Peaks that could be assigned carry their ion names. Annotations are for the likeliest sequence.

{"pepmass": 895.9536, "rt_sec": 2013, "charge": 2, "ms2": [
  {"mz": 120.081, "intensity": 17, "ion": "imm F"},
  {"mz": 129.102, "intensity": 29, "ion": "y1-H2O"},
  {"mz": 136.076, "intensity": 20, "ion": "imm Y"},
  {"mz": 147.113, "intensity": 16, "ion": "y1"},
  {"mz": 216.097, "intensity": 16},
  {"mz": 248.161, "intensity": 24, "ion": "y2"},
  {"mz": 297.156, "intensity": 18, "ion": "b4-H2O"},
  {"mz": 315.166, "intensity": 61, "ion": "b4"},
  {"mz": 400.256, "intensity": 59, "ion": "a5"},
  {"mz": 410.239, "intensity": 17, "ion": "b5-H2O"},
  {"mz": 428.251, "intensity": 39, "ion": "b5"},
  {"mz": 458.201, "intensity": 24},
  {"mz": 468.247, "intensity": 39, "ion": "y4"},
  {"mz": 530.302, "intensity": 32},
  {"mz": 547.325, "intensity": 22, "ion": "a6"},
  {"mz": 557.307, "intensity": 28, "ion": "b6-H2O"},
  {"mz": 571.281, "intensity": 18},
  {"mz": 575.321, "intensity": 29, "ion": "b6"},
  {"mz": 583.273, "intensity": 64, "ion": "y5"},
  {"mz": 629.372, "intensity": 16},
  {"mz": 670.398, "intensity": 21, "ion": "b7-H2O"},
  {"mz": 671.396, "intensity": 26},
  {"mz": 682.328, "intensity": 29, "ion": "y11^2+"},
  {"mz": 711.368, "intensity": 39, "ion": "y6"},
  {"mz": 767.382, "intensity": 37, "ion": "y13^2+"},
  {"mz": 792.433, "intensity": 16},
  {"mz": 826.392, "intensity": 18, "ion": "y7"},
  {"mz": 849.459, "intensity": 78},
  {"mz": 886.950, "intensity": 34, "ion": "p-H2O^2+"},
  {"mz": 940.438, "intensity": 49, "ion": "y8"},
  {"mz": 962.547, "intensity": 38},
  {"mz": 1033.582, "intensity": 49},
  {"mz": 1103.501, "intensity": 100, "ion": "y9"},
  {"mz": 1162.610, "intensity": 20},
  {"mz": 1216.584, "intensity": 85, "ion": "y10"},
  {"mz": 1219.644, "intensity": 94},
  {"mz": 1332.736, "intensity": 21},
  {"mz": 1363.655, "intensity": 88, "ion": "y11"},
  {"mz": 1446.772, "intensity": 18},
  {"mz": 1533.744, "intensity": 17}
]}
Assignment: SGLGLFLYNDKN[Deamidated]GYTK, high, 99%
Mods: deamidation on N12; Formula: C82H123N19O26; Monoisotopic mass: 1789.8887 Da; Backbone bonds with an ion: 12 of 15; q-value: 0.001; From protein: Putative membrane protein (Celly_1318, F0RHA4); Taxon: Cellulophaga lytica

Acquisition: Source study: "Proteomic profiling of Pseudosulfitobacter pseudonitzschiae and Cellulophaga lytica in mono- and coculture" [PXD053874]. Organisms in this study: Cellulophaga lytica and Pseudosulfitobacter pseudonitzschiae. The digest was prepared with trypsin. Setup: Orbitrap Exploris 480, HCD.